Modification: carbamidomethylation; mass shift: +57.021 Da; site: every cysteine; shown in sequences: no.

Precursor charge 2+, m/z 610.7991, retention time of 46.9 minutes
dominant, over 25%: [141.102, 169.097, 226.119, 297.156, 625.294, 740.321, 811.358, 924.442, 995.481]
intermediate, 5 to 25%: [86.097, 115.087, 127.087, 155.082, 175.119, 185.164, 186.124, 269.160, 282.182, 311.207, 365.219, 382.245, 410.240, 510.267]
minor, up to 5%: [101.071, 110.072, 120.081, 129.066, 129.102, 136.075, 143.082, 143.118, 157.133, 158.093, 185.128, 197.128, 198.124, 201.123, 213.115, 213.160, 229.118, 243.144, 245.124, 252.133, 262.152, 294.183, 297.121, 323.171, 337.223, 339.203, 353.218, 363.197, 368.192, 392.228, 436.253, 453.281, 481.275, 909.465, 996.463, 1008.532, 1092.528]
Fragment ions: imm(L/I) at 86.097 | a2 at 101.071 | imm(F) at 120.081 | GP-CO internal at 127.087 | b2 at 129.066 | PA-CO internal at 141.102 | GP internal at 155.082 | AL-CO internal at 157.133 | y1-NH3 at 158.093 | PA internal at 169.097 | y1 at 175.119 | AL internal at 185.128 | a3 at 198.124 | b3 at 226.119 | y2-NH3 at 245.124 | y2 at 262.152 | a4 at 269.160 | PAL internal at 282.182 | b4 at 297.156 | GPAL internal at 339.203 | PALA internal at 353.218 | y3 at 363.197 | a5 at 382.245 | b5-H2O at 392.228 | b5 at 410.240 | a6 at 453.281 | b6 at 481.275 | y4 at 510.267 | y5 at 625.294 | y6 at 740.321 | y7 at 811.358 | y8 at 924.442 | y9 at 995.481 | y10 at 1092.528
Interpretation: AGPALADDFTSR
Estimated confidence: secure, 99%
PTMs: none | Formula: C52H81N15O19 | Monoisotopic mass: 1219.5833 Da | Error: +0.3 ppm | Explained intensity: 85% | Backbone bonds with an ion: 10 of 11 | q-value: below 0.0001

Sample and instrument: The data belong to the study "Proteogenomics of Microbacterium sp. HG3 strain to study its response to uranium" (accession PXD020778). The specimen is from Microbacterium sp. The protein sample was treated with trypsin for digestion. Instrument used: Q Exactive HF.